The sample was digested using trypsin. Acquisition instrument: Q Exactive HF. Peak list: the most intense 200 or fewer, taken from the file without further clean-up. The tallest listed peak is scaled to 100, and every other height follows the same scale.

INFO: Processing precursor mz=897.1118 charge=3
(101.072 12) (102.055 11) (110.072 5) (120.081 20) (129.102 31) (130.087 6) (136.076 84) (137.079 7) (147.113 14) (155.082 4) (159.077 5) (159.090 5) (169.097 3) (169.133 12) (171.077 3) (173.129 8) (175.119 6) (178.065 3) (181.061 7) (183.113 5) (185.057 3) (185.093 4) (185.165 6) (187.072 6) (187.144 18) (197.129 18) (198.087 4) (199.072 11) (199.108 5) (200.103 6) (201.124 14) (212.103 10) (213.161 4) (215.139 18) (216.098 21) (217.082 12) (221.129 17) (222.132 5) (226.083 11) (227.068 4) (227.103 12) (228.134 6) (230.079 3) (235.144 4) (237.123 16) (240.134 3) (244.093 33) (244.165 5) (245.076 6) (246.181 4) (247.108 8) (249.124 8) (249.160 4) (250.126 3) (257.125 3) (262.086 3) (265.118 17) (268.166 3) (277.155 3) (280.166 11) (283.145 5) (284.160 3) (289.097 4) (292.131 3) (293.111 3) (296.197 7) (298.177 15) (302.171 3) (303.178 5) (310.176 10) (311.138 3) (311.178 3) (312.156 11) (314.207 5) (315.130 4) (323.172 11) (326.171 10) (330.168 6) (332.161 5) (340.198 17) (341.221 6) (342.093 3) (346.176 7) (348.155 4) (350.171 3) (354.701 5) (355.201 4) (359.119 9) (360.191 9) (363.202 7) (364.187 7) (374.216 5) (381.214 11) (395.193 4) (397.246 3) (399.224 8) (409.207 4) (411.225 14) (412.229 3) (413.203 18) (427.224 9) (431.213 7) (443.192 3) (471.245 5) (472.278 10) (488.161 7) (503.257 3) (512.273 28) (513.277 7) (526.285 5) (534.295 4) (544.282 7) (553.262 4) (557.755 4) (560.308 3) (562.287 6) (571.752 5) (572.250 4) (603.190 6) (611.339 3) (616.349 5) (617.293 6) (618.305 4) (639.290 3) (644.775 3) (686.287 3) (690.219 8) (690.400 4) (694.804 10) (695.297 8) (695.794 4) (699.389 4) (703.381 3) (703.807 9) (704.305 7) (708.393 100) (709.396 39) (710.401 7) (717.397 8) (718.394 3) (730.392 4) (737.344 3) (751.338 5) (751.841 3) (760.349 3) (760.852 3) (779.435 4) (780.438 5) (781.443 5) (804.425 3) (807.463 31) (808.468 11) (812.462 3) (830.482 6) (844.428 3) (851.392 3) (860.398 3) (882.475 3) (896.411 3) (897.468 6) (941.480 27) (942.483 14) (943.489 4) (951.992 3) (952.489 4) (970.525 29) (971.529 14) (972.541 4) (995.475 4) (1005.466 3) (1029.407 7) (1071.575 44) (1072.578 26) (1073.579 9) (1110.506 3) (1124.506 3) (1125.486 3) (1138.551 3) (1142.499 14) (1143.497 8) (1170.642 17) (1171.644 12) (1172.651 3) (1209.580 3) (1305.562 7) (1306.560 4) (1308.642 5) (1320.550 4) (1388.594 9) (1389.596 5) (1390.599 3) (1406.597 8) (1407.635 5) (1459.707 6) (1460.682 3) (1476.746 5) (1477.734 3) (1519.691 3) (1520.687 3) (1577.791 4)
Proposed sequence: NEDEDSPNKLYTLVTYVPVTTYK (0.99)
Modified residues: none | Molecular formula: C121H185N27O42 | Mass error: -1.3 ppm | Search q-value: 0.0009 | Order taken from the database: N1-E2, P7-K9
What each peak is: imm(E) at 102.055; y1-H2O+ at 129.102; y1-NH3+ at 130.087; imm(Y) at 136.076; imm(Y) 13C at 137.079; y1+ at 147.113; internal-VP-CO at 169.133; internal-VT-CO at 173.129; internal-VT-H2O at 183.113; internal-SP at 185.093; internal-LV-CO at 185.165; internal-TL-CO at 187.144; internal-VP at 197.129; internal-VT at 201.124; internal-PN at 212.103; internal-LV at 213.161; internal-TL at 215.139; a2+ at 216.098; internal-ED-CO at 217.082; b2-H2O+ at 226.083; b2-NH3+ at 227.068; internal-YT-CO at 237.123; b2+ at 244.093; internal-ED at 245.076; internal-YT-H2O at 247.108; internal-LY-CO at 249.160; internal-YT at 265.118; internal-LY at 277.155; internal-PVT-H2O at 280.166; internal-VTT-H2O at 284.160; internal-VPV at 296.197; internal-PVT at 298.177; internal-VTT at 302.171; y2+ at 310.176; y2+ 13C at 311.178; internal-TLV at 314.207; internal-PNK at 340.198; b3-NH3+ at 342.093; internal-VTY-H2O at 346.176; y6++ at 354.701; y6++ 13C at 355.201; b3+ at 359.119; internal-YVP at 360.191; internal-VTY at 364.187; internal-VPVT at 397.246; internal-PVTT at 399.224; y3+ at 411.225; y3+ 13C at 412.229; b4+ at 488.161; y4+ at 512.273; y4+ 13C at 513.277; internal-PVTTY at 562.287; b10++ at 571.752; b10++ 13C at 572.250; b5+ at 603.190; y5+ at 611.339; internal-PNKLY at 616.349; b11-NH3++ at 644.775; b6+ at 690.219; b12-H2O++ at 694.804; b12++ at 703.807; b12++ 13C at 704.305; y6+ at 708.393; y6+ 13C at 709.396; y6+ 13C2 at 710.401; internal-PNKLYT at 717.397; internal-PNKLYT 13C at 718.394; b13-H2O++ at 751.338; b13-H2O++ 13C at 751.841; b13++ at 760.349; b13++ 13C at 760.852; y7+ at 807.463; y7+ 13C at 808.468; y8+ at 970.525; y8+ 13C at 971.529; y8+ 13C2 at 972.541; b9+ at 1029.407; y9+ at 1071.575; y9+ 13C at 1072.578; y9+ 13C2 at 1073.579; b10+ at 1142.499; b10+ 13C at 1143.497; y10+ at 1170.642; y10+ 13C at 1171.644; y10+ 13C2 at 1172.651; b11+ at 1305.562; b11+ 13C at 1306.560; b12-H2O+ at 1388.594; b12-H2O+ 13C at 1389.596; b12-H2O+ 13C2 at 1390.599; b12+ at 1406.597; b13+ at 1519.691; b13+ 13C at 1520.687